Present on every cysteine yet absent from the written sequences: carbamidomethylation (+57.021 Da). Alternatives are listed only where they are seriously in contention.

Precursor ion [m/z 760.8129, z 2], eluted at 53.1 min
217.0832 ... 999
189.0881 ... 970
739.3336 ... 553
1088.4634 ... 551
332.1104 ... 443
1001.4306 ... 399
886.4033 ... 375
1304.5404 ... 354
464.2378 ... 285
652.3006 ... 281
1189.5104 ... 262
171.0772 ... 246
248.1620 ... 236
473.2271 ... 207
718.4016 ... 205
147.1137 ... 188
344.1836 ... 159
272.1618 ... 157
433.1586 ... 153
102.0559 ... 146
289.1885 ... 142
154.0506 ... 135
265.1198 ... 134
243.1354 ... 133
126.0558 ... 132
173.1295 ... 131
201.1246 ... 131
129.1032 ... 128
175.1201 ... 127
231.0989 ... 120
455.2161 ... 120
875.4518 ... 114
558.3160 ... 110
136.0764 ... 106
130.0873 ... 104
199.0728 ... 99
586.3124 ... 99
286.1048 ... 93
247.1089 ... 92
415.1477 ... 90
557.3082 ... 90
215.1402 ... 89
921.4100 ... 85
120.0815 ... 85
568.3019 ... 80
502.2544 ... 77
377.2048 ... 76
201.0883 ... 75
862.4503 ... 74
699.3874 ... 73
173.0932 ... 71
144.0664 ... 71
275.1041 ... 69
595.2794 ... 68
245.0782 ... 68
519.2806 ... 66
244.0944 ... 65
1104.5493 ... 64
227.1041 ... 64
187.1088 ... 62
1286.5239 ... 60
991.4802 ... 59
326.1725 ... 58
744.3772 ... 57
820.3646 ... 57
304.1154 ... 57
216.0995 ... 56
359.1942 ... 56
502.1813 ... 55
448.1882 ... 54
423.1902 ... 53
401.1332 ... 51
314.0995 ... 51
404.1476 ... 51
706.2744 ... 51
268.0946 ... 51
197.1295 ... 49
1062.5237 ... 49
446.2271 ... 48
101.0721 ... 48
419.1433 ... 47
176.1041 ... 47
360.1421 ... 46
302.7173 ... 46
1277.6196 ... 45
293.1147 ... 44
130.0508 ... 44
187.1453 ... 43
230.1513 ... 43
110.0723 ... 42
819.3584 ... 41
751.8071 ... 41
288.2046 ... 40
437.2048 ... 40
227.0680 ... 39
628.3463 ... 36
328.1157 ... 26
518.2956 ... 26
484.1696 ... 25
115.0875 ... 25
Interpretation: SEDTSDFSGMSETK
How sure: secure, 99%
Modified residues: none
Matched intensity: 59%
Measured neutral mass: 1519.611 Da
Peaks accounted for: 102.0559: imm(E) | 120.0815: imm(F) | 129.1032: y1-H2O | 130.0873: y1-NH3 | 147.1137: y1 | 189.0881: a2 | 199.0728: b2-H2O | 217.0832: b2 | 227.0680: ED-H2O internal | 230.1513: y2-H2O | 231.0989: ET internal | 245.0782: ED internal | 248.1620: y2 | 304.1154: a3 | 314.0995: b3-H2O | 332.1104: b3 | 359.1942: y3-H2O | 377.2048: y3 | 415.1477: b4-H2O | 419.1433: DTSD internal | 433.1586: b4 | 446.2271: y4-H2O | 464.2378: y4 | 502.1813: b5-H2O | 595.2794: y5 | 652.3006: y6 | 739.3336: y7 | 751.8071: precursor-H2O²⁺ | 886.4033: y8 | 1001.4306: y9 | 1088.4634: y10 | 1189.5104: y11 | 1286.5239: y12-H2O | 1304.5404: y12

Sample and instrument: The sample derives from Homo sapiens. Sample conditions: material: saliva; clinical group: healthy; fraction: 7. Fragmentation was carried out by HCD.